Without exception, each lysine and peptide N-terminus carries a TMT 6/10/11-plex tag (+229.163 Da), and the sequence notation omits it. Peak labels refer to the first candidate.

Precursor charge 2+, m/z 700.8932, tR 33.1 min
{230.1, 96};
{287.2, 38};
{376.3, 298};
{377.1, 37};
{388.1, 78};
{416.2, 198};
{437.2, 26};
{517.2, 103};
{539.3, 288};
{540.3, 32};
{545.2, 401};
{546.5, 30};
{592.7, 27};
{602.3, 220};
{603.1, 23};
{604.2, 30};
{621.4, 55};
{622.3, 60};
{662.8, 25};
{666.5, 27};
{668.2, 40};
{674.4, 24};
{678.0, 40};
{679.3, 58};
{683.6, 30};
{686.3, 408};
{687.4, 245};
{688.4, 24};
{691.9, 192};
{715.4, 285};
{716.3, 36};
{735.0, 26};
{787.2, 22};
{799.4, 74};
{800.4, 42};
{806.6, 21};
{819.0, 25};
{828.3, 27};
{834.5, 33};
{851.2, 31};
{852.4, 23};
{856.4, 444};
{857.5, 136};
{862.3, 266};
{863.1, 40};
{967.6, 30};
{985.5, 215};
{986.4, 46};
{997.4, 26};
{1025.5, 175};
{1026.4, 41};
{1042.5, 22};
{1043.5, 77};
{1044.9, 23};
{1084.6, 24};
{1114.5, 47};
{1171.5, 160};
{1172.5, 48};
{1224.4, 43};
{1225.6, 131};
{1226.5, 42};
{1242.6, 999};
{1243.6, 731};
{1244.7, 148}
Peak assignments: y1+ = 376.3; y2+ = 539.3; y3+ = 686.3; y4+ = 799.4; y5+ = 856.4; y6+ = 985.5; y7+ = 1114.5; b1+ = 287.2; b2+ = 416.2; b3+ = 545.2; b4+ = 602.3; b5+ = 715.4; b6+ = 862.3; b7+ = 1025.5; y6-H2O+ = 967.6; a2+ = 388.1; a3+ = 517.2; prec-H2O++ = 691.9; y1+ isotope = 377.1; y2+ isotope = 540.3; b4+ isotope = 603.1; b5+ isotope = 716.3; y4+ isotope = 800.4; y5+ isotope = 857.5; y6+ isotope = 986.4; b7+ isotope = 1026.4
Assignment: GEEGIFYK
ID confidence: 99%
Runners-up: none in contention
Backbone bonds with an ion: 7 of 7
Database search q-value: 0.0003
Protein: Putative Polycomb group protein ASXL2 (ASXL2, Q76L83)
Neutral mass: 1399.772 Da

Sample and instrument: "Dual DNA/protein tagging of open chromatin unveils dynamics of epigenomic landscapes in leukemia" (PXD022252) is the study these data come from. Organism(s): Homo sapiens. The protein sample was treated with trypsin for digestion. Measured on LTQ Orbitrap (CID). Fragments were measured at unit resolution, so match them within 0.5 m/z.